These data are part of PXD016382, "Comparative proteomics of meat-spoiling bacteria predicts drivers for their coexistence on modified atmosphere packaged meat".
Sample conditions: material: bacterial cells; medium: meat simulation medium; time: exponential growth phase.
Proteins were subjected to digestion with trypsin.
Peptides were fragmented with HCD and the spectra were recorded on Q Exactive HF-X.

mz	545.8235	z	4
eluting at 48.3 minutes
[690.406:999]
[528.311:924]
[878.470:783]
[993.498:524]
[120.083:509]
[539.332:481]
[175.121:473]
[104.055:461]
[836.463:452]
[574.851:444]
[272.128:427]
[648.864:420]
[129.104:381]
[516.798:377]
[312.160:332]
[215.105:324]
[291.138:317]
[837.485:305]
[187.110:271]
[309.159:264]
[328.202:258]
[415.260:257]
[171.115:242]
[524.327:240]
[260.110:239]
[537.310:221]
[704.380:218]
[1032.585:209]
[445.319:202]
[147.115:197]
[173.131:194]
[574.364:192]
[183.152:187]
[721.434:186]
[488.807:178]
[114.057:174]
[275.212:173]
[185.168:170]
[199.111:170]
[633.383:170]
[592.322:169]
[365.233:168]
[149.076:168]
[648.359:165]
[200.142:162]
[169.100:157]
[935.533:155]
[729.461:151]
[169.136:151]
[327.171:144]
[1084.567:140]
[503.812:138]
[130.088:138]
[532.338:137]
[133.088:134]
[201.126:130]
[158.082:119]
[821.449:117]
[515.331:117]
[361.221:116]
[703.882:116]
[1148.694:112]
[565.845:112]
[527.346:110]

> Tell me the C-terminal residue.
Lysine, written K.

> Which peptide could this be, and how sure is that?
TPITVRPGALAAPVDFEAVKK
Certainty: almost certain

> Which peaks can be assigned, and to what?
120.083 [imm F], 539.332 [b11++], 836.463 [y7], 574.851 [b12++], 129.104 [y1-H2O], 516.798 [y9++], 312.160 [internal PVD], 171.115 [a2], 1032.585 [y9], 445.319 [y4], 147.115 [y1], 574.364 [y5], 721.434 [y6], 275.212 [y2], 199.111 [b2], 935.533 [y8], 503.812 [b10++], 130.088 [y1-NH3], 361.221 [y6++], 1148.694 [b12], 565.845 [b12-H2O++]

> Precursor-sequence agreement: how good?
Calculated m/z 545.8164 implies an error of +13.0 ppm.

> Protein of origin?
Pyruvate carboxylase (CKN69_11185, A0A7Z8CXJ8, Carnobacterium divergens), residues 935 to 955.

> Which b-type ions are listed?
b2, b10, b11 and b12.